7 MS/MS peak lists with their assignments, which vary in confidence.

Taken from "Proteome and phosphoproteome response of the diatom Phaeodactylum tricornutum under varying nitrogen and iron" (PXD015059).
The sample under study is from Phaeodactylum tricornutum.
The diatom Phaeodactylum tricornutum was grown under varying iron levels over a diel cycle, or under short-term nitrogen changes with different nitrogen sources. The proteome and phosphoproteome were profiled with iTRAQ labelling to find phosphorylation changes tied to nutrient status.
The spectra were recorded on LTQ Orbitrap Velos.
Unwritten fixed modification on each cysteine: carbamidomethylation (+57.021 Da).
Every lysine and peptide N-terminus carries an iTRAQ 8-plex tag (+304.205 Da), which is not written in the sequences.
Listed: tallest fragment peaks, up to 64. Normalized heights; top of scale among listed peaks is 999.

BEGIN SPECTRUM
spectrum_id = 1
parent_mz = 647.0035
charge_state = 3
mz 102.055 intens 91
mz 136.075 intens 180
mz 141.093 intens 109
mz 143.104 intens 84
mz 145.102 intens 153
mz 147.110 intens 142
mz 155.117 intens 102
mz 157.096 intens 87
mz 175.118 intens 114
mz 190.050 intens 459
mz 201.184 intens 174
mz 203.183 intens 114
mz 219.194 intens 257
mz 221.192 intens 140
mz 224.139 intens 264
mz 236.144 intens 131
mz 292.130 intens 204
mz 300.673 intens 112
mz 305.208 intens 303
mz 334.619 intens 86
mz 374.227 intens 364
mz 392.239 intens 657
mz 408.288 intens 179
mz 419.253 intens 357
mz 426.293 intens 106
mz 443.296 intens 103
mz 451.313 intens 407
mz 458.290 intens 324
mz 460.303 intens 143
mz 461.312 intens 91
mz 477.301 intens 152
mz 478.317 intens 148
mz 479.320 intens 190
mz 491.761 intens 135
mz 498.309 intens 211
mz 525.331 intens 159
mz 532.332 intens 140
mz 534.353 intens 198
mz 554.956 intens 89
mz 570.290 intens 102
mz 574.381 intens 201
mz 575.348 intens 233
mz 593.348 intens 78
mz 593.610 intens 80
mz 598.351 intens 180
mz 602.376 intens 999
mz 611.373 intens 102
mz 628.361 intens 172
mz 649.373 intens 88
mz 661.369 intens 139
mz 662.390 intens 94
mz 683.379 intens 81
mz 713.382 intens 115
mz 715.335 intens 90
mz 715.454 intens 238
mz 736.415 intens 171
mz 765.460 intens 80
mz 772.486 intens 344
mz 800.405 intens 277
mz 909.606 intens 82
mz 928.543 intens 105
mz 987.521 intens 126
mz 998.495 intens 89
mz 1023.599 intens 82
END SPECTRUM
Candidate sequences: {"SPLLGSS(+79.97)LSDM(+15.99)K": 0.55, "SPLLGS(+79.97)SLSDM(+15.99)K": 0.45}
Measured neutral mass: 1937.989 Da
Ion assignments (top candidate):
ion	m/z
y1 +K	451.313
y2 +M(+15.99)	598.351
y3 +D	713.382
y4 +S	800.405
b1 +S	392.239
b3 +PL	602.376
b4 +L	715.454
b5 +G	772.486
y2-CH4SO	534.353
y3-CH4SO	649.373
y4-CH4SO	736.415
y6-H3PO4^2+	491.761
b7-H3PO4	928.543
a2	461.312
a3	574.381
intact tag	305.208

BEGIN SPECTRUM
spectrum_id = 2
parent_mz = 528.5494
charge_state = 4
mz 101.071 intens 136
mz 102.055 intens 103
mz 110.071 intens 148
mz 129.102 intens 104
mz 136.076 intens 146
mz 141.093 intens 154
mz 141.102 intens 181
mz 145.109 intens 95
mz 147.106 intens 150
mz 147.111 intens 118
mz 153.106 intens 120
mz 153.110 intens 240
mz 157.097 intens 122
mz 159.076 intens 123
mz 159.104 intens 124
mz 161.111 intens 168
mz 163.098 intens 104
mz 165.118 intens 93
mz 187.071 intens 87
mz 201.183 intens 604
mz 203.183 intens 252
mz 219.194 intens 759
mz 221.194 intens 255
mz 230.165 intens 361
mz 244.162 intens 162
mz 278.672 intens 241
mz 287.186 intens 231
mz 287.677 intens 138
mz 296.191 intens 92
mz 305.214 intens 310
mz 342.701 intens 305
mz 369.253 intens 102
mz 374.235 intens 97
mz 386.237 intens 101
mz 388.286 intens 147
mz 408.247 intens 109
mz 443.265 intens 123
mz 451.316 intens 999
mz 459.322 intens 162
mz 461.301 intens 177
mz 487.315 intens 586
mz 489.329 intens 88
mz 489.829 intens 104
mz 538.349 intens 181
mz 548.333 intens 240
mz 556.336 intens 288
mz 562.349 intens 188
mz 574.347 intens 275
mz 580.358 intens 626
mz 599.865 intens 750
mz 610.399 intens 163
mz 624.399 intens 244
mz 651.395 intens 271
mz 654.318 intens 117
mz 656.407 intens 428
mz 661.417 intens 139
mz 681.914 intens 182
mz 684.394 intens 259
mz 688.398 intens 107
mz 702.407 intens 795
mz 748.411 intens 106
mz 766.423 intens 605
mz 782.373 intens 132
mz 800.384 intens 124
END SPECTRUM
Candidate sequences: {"S(+79.97)LSQLKDAEK": 0.99}
Share of listed intensity explained: 50% | Measured neutral mass: 2110.168 Da | Stretches of unproven order: S1-Q4
Ion assignments:
ion	m/z
y1 +K	451.316
y2 +E	580.358
y3 +A	651.395
y4 +D	766.423
y5^2+ +K	599.865
y6^2+ +L	656.407
b4	800.384
y2-H2O	562.349
y4-H2O	748.411
b2-H3PO4	487.315
b3-H3PO4	574.347
b3-H2O	654.318
b4-H3PO4	702.407
b4-H2O	782.373
b6-H3PO4^2+	624.399
b7-H3PO4^2+	681.914
internal DA-CO	159.076
internal DA	187.071
internal KD	548.333
internal LKD	661.417
Imm-Q	101.071
Imm-E	102.055
intact tag	305.214

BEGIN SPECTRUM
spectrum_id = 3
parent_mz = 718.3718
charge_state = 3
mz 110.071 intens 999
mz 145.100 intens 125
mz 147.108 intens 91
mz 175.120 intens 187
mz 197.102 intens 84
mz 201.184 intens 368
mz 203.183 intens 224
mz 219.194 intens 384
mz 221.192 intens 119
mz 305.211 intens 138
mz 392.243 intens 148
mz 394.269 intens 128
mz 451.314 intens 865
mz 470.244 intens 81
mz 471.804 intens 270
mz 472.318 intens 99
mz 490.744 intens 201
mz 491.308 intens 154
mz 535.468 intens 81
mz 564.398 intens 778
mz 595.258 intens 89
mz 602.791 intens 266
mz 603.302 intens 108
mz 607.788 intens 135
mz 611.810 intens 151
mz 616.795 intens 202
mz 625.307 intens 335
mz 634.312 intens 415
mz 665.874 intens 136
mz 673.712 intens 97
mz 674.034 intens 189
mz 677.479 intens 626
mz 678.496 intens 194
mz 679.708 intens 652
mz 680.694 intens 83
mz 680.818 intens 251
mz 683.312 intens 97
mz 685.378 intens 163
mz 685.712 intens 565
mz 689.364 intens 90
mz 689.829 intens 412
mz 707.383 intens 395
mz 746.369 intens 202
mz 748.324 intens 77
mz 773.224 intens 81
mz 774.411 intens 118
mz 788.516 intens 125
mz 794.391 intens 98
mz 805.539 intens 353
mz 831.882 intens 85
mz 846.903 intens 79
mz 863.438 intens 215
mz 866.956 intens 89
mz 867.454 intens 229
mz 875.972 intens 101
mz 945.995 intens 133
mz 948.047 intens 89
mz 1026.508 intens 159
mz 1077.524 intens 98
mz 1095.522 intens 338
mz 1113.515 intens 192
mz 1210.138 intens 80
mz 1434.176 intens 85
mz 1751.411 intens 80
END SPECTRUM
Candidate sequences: {"SVSESS(+79.97)YSHQLIK": 0.75, "SVSESSYS(+79.97)HQLIK": 0.10, "SVSES(+79.97)SYSHQLIK": 0.10}
Measured neutral mass: 2152.094 Da
Ion assignments (top candidate):
ion	m/z
y1 +K	451.314
y2 +I	564.398
y3 +L	677.479
y4 +Q	805.539
y5^2+ +H	471.804
b1 +S	392.243
b2 +V	491.308
b4 +SE	707.383
y4-NH3	788.516
b4-H2O	689.364
b6-H3PO4	863.438
b7-H3PO4	1026.508
b8-H3PO4	1113.515
b10-H3PO4^2+	689.829
b11-H3PO4^2+	746.369
prec-H3PO4^3+	685.712
Imm-H	110.071
intact tag	305.211

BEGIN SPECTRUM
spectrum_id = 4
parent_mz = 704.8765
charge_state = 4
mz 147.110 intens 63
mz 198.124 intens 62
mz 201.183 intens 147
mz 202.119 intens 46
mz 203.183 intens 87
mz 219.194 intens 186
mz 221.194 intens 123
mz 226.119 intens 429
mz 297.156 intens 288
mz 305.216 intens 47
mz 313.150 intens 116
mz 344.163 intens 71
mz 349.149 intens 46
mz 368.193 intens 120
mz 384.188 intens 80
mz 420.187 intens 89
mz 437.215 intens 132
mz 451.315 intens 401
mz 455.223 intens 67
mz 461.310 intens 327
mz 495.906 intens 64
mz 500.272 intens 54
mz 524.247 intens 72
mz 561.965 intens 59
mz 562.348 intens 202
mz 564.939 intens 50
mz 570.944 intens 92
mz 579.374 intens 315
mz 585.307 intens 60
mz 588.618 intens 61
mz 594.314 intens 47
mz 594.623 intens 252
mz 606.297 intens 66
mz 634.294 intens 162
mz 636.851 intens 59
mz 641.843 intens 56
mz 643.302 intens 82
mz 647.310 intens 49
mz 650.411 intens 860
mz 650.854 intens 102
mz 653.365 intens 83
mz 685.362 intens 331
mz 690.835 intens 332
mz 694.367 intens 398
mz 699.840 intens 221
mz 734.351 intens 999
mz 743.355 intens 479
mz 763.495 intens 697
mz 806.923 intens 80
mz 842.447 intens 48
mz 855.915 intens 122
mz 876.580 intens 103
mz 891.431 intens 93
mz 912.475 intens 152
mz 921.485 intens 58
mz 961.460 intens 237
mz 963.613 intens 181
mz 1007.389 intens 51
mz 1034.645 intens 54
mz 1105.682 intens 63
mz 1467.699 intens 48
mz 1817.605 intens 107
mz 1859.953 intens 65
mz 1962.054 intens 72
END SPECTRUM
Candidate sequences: unassigned
Measured neutral mass: 2815.477 Da

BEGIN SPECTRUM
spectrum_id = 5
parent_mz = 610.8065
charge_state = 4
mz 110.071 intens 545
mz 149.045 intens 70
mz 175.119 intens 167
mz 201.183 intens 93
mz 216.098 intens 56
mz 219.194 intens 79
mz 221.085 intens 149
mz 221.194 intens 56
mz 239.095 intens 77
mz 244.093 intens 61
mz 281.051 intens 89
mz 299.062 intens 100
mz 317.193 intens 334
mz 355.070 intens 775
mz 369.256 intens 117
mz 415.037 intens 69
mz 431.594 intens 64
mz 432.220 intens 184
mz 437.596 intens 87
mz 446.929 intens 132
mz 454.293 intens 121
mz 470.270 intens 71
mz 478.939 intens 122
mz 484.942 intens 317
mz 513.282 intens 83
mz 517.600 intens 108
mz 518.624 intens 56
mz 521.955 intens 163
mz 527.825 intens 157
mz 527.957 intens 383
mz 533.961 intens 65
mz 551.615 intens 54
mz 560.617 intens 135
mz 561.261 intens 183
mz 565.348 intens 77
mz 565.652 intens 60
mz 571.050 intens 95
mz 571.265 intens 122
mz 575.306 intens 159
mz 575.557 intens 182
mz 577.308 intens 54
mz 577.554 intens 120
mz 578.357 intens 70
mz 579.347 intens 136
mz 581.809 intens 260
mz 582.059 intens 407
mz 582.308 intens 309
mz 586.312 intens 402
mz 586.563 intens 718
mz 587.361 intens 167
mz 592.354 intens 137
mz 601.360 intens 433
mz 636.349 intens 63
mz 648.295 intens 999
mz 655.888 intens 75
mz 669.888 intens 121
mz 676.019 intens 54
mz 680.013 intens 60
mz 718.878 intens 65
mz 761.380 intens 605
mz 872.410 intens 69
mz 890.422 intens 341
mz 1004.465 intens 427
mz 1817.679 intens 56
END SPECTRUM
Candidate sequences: {"KTS(+79.97)FFHNELSEDAAR": 0.75, "KT(+79.97)SFFHNELSEDAAR": 0.20}
Measured neutral mass: 2439.197 Da
Ion assignments (top candidate):
ion	m/z
y1 +R	175.119
y3 +AA	317.193
y4 +D	432.220
y5 +E	561.261
y6 +S	648.295
y7 +L	761.380
y8 +E	890.422
y9 +N	1004.465
y10^2+ +H	571.265
b1^2+ +K	369.256
b6^2+	718.878
b7^3+ +N	517.600
b8^3+ +E	560.617
y8-H2O	872.410
b3-H3PO4^2+	454.293
b4-H3PO4^2+	527.825
b5-H3PO4^2+	601.360
b6-H3PO4^2+	669.888
prec-H3PO4^4+	586.312
internal NE-CO	216.098
internal NE	244.093
Imm-H	110.071
prec-H3PO4^4+ M+1	586.563

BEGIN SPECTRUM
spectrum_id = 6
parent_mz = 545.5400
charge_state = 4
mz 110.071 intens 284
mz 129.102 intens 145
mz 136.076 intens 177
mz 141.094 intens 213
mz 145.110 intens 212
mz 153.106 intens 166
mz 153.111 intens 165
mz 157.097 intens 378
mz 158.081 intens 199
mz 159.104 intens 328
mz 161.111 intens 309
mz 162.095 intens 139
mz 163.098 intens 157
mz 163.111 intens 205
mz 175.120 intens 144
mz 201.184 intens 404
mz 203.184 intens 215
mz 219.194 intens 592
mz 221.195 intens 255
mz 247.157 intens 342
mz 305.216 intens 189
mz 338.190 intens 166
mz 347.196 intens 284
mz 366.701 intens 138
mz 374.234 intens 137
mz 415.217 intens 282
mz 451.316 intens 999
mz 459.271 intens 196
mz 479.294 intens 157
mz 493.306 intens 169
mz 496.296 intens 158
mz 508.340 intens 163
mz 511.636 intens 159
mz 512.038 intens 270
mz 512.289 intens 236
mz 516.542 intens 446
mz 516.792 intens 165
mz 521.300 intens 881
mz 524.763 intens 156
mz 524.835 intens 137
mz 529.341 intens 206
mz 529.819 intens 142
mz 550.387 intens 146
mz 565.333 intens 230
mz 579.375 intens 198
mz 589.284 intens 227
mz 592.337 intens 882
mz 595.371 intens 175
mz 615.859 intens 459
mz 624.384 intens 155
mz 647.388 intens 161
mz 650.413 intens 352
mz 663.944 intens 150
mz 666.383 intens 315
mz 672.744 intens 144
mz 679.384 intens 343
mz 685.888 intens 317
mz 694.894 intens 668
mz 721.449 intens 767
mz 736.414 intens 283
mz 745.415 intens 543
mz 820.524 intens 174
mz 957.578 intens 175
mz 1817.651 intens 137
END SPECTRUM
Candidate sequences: {"S(+79.97)FATGTTTAHVAAQK": 0.99}
Share of listed intensity explained: 44% | Measured neutral mass: 2178.131 Da | Stretches of unproven order: S1-A3, T8-A9
Ion assignments:
ion	m/z
y1 +K	451.316
y2 +Q	579.375
y3 +A	650.413
y4 +A	721.449
y5 +V	820.524
y6 +H	957.578
y6^2+	479.294
y8^2+ +TA	565.333
y9^2+ +T	615.859
y10^2+ +T	666.383
y11^2+ +G	694.894
y12^2+ +T	745.415
y11-H2O^2+	685.888
y12-H2O^2+	736.414
b2-H3PO4	521.300
b3-H3PO4	592.337
Imm-H	110.071
intact tag	305.216

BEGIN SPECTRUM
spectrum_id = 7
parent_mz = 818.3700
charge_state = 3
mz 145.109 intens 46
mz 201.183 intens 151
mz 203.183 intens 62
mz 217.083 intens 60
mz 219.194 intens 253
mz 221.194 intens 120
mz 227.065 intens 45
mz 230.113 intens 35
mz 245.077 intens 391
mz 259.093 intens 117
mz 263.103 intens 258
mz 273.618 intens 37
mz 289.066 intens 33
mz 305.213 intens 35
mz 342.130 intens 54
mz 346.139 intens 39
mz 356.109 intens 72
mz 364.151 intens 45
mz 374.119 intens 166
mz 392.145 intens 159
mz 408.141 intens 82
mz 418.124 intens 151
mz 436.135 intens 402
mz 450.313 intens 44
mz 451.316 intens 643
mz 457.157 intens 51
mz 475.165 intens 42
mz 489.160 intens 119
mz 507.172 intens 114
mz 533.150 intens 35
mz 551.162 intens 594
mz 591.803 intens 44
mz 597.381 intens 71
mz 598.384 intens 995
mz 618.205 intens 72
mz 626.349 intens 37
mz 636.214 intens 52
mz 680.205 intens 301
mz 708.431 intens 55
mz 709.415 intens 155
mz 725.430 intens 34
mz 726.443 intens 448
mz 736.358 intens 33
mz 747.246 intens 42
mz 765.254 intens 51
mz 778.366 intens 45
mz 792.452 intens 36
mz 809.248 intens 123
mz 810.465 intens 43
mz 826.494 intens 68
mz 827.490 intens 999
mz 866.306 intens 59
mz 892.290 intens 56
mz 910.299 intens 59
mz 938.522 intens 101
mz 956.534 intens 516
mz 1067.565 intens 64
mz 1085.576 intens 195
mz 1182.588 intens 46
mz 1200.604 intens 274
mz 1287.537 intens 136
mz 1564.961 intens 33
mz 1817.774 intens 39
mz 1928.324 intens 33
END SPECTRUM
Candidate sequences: no peptide assigned
Measured neutral mass: 2452.088 Da